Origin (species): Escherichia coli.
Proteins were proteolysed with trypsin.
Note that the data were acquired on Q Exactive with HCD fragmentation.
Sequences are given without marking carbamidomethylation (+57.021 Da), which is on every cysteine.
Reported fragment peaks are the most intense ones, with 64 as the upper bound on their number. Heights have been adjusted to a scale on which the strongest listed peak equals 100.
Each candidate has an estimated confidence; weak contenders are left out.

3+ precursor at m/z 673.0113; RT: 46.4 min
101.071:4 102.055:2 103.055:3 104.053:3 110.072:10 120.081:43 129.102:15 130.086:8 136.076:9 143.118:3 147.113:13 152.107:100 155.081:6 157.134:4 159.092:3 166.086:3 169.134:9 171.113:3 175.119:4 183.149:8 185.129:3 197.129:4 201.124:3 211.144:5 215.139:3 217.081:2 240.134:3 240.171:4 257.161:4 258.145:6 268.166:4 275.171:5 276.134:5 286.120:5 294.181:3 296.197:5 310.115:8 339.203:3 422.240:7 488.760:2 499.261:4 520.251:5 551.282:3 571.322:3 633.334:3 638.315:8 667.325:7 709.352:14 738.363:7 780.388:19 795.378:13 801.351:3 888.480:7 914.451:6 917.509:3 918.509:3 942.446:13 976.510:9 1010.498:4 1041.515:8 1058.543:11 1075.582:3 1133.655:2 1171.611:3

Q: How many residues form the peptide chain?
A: It contains 18 residues.

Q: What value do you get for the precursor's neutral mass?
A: Multiplying (m/z − 1.00728) by 3 gives a neutral mass of 2016.012 Da.

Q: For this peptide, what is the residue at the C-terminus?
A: That is lysine (K).

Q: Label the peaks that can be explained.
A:
ion	m/z
y1 +K	147.113
y2 +Q	275.171
y3 +F	422.240
y4 +E	551.282
y5 +S	638.315
y6 +A	709.352
y7 +A	780.388
y8 +K(cr)	976.510
y8(2+)	488.760
y9 +V	1075.582
b3 +DGH	310.115
b5 +PL	520.251
b6 +F	667.325
b7 +A	738.363
b8 +G	795.378
b9 +F	942.446
b10 +V	1041.515
y1-H2O	129.102
y1-NH3	130.086
y2-H2O	257.161
y2-NH3	258.145
y9-NH3	1058.543
a9	914.451
internal PL-CO	183.149
internal PL	211.144
internal SE	217.081
internal K(cr)A-CO	240.171
internal K(cr)A	268.166
internal FQ	276.134
internal VK(cr)	296.197
internal K(cr)AA	339.203
immonium Q	101.071
immonium E	102.055
immonium H	110.072
immonium F	120.081

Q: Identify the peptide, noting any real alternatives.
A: {"DGHPLFAGFVK(cr)AASEFQK": 0.99}

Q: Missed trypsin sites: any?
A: No, none.

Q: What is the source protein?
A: CTP synthase (pyrG, P0A7E7), residues 524 to 541.

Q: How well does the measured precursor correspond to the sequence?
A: That is an error of +0.8 ppm, since the calculated m/z is 673.0108.